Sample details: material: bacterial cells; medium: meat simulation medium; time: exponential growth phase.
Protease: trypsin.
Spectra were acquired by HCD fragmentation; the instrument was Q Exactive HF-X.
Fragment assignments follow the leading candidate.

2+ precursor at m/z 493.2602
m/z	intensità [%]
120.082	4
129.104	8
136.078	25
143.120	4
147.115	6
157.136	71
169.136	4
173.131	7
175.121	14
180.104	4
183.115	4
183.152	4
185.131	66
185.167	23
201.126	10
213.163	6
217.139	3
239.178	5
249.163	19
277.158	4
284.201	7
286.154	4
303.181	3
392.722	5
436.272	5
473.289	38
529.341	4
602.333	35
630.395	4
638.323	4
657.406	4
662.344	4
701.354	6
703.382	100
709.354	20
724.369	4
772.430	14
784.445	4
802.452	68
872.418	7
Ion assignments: 147.115 = y1, 638.323 = y5, 709.354 = y6, 872.418 = y7, 277.158 = b2, 129.104 = y1-H2O, 249.163 = a2, 120.082 = immonium F, 136.078 = immonium Y
Peptide: LYASQFEK
Reliability: 90%
PTMs: none
Elemental formula: C46H68N10O14
Theoretical neutral mass: 984.4916 Da
Precursor mass error: +14.4 ppm
Matched intensity: 15%
Backbone bonds with an ion: 4 of 7
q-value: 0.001
Precursor neutral mass: 984.506 Da
Order not fixed by the main ion series: S4-E7
Apparently also in the isolation window: ALVTEGIQR, charge 2, m/z 493.79; its peaks: 175.121 = y1, 185.131 = b2, 284.201 = b3, 303.181 = y2, 473.289 = y4, 602.333 = y5, 703.382 = y6, 802.452 = y7